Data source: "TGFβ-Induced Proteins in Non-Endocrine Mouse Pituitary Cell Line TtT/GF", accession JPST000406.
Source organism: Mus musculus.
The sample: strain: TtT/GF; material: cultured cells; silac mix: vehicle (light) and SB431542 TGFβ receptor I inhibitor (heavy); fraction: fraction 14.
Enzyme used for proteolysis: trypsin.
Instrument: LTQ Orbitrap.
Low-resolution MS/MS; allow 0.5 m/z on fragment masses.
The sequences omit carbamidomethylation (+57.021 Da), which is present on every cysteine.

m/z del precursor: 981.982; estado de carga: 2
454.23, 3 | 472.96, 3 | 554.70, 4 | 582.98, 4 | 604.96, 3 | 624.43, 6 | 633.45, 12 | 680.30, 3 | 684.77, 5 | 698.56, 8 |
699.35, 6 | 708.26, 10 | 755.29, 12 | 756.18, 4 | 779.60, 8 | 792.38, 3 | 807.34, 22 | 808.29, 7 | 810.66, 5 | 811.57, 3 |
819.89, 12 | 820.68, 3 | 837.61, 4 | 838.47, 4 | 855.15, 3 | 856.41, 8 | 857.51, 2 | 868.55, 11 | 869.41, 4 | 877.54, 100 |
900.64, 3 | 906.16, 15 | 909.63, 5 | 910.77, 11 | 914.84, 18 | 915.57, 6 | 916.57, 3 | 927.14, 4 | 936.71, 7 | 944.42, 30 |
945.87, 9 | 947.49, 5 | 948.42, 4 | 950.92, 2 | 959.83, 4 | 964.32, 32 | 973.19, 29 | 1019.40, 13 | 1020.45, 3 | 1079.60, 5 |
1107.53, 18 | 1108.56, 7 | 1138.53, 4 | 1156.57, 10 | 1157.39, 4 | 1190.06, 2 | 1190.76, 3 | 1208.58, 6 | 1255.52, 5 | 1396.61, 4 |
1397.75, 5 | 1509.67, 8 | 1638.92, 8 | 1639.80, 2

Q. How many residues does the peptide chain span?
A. The peptide is 17 residues long.

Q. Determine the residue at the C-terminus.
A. Lysine, K.

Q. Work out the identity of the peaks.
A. 454.23 (y4); 755.29 (y7 +GML); 856.41 (y8 +T); 1019.40 (y9 +Y); 1156.57 (y10 +H); 1255.52 (y11 +V); 708.26 (b6); 807.34 (b7 +V); 944.42 (b8 +H); 1107.53 (b9 +Y); 1208.58 (b10 +T); 633.45 (b11²⁺ +G); 1396.61 (b12 +M); 1509.67 (b13 +L); 819.89 (b14²⁺ +E); 877.54 (b15²⁺ +D); 906.16 (b16²⁺ +G); 1138.53 (y10-H2O); 868.55 (b15-H2O²⁺); 973.19 (precursor-H2O²⁺); 756.18 (y7 M+1); 857.51 (y8 M+1); 1020.45 (y9 M+1); 1108.56 (b9 M+1); 1157.39 (y10 M+1)

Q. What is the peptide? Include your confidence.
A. R[Label:13C(6)]GQTCVVHYTGMLEDGK[Label:13C(6)] (0.99)

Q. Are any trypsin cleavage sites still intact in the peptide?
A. None present.

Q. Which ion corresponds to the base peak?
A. The ion at m/z 877.54 is b15²⁺, corresponding to the first 15 residues (RGQTCVVHYTGMLED), charge 2+.

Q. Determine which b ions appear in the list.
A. b6, b7, b8, b9, b10, b11, b12, b13, b14, b15 and b16.

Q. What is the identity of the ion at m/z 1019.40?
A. Peak at m/z 1019.40, assigned y9: the last 9 residues (YTGMLEDGK), charge 1+.